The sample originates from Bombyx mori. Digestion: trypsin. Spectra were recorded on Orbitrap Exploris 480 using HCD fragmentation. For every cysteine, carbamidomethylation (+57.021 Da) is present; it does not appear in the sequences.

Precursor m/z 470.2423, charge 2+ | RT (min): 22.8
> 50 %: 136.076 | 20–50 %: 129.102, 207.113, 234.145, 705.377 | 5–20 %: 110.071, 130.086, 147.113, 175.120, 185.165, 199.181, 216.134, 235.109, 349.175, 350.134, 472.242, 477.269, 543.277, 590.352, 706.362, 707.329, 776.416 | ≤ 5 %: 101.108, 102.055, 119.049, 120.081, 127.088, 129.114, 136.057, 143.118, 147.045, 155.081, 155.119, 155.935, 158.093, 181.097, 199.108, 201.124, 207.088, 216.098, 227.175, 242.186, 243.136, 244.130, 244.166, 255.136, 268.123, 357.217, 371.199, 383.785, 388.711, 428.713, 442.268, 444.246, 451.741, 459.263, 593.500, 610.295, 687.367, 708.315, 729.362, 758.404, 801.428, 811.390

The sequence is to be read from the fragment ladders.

Precursor m/z 470.2423 at 2+ works out to 938.470 Da neutral mass.

Start at 19.018 (water plus a proton) and follow the y series from the C-terminus:
y1 147.113: +128.095 = K
y2 234.145: +87.032 = S
y3 349.175: +115.030 = D
y4 477.269: +128.094 = K
y5 590.352: +113.083 = L/I
y6 705.377: +115.025 = D
y7 776.416: +71.039 = A
Gap from the last y ion to MH+: 163.06 = Y

From a start of one proton (1.007), the b ions read from the N-terminal end:
b2 235.109: +234.102 = maybe A + Y, or F + S, or H + P; order not shown
b3 350.134: +115.025 = D

The matching sequence is YADLKDSK, which has a calculated mass of 938.471 Da. The masses do not tell L from I, so that choice is not read from the ladders.

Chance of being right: 99%
Ion assignments:
101.108 → immonium K
129.102 → y1-H2O
130.086 → y1-NH3
136.076 → immonium Y
147.113 → y1
207.113 → a2
216.134 → y2-H2O
234.145 → y2
235.109 → b2
242.186 → internal-LK
244.130 → internal-KD
349.175 → y3
350.134 → b3
388.711 → y7++
444.246 → internal-LKDS
472.242 → internal-DLKD
477.269 → y4
590.352 → y5
687.367 → y6-H2O
705.377 → y6
758.404 → y7-H2O
776.416 → y7